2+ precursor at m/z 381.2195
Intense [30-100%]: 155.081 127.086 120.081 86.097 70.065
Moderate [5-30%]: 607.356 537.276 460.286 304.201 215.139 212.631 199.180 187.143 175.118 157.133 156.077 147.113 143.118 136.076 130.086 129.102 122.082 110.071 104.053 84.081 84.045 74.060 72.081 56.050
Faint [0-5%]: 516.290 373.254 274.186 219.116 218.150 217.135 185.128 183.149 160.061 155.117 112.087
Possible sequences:
1) GPFSVVR: 99%
Theoretical neutral mass: 760.4232 Da | Error: +1.7 ppm | Bond coverage: 5 of 6 | Measured neutral mass: 760.424 Da | Stretches of unproven order: G1-P2
Labelled peaks:
175.118 → y1
274.186 → y2
373.254 → y3
460.286 → y4
607.356 → y5
155.081 → b2
127.086 → a2
70.065 → immonium P
72.081 → immonium V
112.087 → immonium R-NH3
120.081 → immonium F

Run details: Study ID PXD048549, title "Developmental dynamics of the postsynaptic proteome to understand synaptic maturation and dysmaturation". The study's record names Callithrix jacchus and Mus musculus. Sample details: health: normal; time: adult; extract: postsynaptic density fraction. The proteins had been digested by trypsin. Instrument and fragmentation method: Q Exactive HF-X, HCD.